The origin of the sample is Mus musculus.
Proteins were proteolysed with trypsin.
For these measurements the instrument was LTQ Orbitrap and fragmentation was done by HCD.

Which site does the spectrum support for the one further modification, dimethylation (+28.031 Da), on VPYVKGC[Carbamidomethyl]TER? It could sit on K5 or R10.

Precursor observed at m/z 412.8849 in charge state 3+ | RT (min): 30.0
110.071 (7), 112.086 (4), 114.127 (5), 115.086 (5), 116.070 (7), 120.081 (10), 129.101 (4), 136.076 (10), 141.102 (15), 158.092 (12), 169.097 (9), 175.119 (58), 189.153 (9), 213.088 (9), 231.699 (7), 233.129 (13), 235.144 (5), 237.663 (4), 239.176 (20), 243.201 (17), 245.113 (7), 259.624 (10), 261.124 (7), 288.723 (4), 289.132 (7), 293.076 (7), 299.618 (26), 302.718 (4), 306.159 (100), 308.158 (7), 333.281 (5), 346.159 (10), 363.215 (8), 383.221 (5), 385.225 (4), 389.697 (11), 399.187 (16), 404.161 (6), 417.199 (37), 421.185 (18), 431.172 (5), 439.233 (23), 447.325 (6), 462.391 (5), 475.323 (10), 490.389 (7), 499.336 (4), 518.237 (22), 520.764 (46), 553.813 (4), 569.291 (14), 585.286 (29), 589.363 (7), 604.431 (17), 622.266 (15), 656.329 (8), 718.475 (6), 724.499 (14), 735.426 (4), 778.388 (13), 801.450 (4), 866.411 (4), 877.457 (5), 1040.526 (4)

The site of modification is K5; the peptide is VPYVK[Dimethyl]GC[Carbamidomethyl]TER. Checked against y1 at 175.119 and y5 at 622.266: K5 fits, no fit for R10.

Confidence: 0.90
Peak identities:
175.119,y1
622.266,y5
778.388,y6
389.697,y6^2
877.457,y7
439.233,y7^2
1040.526,y8
520.764,y8^2
569.291,y9^2
158.092,y1-NH3
112.086,R-NH3 immonium
136.076,Y immonium